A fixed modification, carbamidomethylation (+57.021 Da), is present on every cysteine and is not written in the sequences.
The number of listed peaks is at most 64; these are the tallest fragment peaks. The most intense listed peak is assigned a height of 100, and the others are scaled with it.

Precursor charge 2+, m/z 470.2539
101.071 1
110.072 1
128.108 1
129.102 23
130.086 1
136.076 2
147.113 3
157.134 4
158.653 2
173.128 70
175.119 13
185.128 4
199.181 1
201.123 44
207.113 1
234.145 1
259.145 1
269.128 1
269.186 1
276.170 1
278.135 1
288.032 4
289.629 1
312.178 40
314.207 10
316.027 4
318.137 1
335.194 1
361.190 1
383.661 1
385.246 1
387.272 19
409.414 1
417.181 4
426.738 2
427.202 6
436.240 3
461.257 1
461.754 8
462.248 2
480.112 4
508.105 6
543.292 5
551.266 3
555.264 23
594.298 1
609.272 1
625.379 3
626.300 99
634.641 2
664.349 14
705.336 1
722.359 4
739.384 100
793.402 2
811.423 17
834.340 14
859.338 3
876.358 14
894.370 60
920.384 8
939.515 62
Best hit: SLIAQDHR
How sure: almost certain, 99%
Modifications: none
Precursor error: -0.1 ppm
Share of listed intensity explained: 58%
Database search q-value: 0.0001
Protein match: Rho guanine nucleotide exchange factor 10 (ARHGEF10, O15013)
Position in protein: 379-386
Organism: Homo sapiens
Measured neutral mass: 938.493 Da
Order taken from the database: none
Assigned peaks:
101.071 1 imm(Q)
110.072 1 imm(H)
128.108 1 ?
129.102 23 ?
130.086 1 ?
136.076 2 ?
147.113 3 ?
157.134 4 internal IA-CO
158.653 2 ?
173.128 70 a2
175.119 13 y1
185.128 4 internal IA
199.181 1 ?
201.123 44 b2
207.113 1 ?
234.145 1 ?
259.145 1 ?
269.128 1 y4-H2O^2+
269.186 1 ?
276.170 1 ?
278.135 1 y4^2+
288.032 4 ?
289.629 1 ?
312.178 40 y2
314.207 10 b3
316.027 4 ?
318.137 1 ?
335.194 1 ?
361.190 1 y6-H2O^2+
383.661 1 ?
385.246 1 b4
387.272 19 ?
409.414 1 ?
417.181 4 ?
426.738 2 y7^2+
427.202 6 y3
436.240 3 ?
461.257 1 ?
461.754 8 ?
462.248 2 ?
480.112 4 ?
508.105 6 ?
543.292 5 ?
551.266 3 ?
555.264 23 y4
594.298 1 ?
609.272 1 y5-NH3
625.379 3 ?
626.300 99 y5
634.641 2 ?
664.349 14 ?
705.336 1 ?
722.359 4 y6-NH3
739.384 100 y6
793.402 2 ?
811.423 17 ?
834.340 14 ?
859.338 3 ?
876.358 14 ?
894.370 60 ?
920.384 8 ?
939.515 62 ?

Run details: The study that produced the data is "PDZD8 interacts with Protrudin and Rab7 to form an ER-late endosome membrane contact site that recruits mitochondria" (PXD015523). Biological source: Homo sapiens. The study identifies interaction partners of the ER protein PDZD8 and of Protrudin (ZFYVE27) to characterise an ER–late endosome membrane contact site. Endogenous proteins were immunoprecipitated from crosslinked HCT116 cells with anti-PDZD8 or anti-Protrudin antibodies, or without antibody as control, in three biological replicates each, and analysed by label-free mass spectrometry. Conditions of this sample: strain: HCT116; material: cells; treatment: DSP crosslinking; extract: immunoprecipitation, on-bead tryptic digest. Digestion was done with trypsin. The instrument was Q Exactive Plus. Processing: isotope clusters collapsed and converted to charge 1; other peaks left as measured.